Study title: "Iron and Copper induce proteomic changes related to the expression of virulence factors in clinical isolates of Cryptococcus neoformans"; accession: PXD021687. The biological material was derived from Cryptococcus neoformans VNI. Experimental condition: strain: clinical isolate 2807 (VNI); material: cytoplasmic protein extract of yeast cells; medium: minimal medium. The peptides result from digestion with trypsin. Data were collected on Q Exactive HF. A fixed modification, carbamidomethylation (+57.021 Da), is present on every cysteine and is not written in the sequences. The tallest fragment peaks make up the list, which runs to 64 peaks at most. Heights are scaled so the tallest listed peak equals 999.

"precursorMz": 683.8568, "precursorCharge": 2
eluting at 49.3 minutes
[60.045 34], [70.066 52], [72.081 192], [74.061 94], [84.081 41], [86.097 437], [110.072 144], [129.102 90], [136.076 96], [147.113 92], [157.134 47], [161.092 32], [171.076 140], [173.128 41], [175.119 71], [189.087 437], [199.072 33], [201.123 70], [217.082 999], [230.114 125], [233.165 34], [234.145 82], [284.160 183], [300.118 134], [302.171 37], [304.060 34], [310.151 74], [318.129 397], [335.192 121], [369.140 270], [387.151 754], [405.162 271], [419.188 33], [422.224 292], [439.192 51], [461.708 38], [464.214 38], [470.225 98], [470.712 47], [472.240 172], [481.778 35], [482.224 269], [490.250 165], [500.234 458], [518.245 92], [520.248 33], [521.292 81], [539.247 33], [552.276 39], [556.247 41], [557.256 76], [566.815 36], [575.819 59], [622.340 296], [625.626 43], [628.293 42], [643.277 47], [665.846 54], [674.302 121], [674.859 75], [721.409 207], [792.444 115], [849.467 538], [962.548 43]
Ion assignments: {"y1 +K": 147.113, "y2 +S": 234.145, "y3 +T": 335.192, "y4 +S": 422.224, "y5 +V": 521.292, "y6 +T": 622.340, "y7 +V": 721.409, "y8 +A": 792.444, "y9 +G": 849.467, "y10 +I": 962.548, "y10^2": 481.778, "y12^2 +TS": 575.819, "b2 +SE": 217.082, "b3 +T": 318.129, "b4 +S": 405.162, "b5 +I": 518.245, "y1-18": 129.102, "y12-18^2": 566.815, "b2-18": 199.072, "b3-18": 300.118, "b4-18": 387.151, "b5-18": 500.234, "b6-18": 557.256, "b7-18": 628.293, "a1": 60.045, "a2": 189.087, "a5": 490.250, "int SI-28": 173.128, "int SI": 201.123, "int TSI-18": 284.160, "int TSI": 302.171, "imm V": 72.081, "imm T": 74.061, "imm K-17": 84.081, "imm L/I": 86.097}
Best hit: SETSIGAVTVSTSK, 99%
PTMs: none; Elemental formula: C56H99N15O24; Error: +0.2 ppm; Explained intensity: 75%; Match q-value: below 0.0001; Protein match: Presequence protease, mitochondrial (CNAG_01339, J9VMX9); Position in protein: 1020-1033; Protein's organism: Cryptococcus neoformans; Neutral mass: 1365.699 Da; Residues whose order the peaks leave open: S1-E2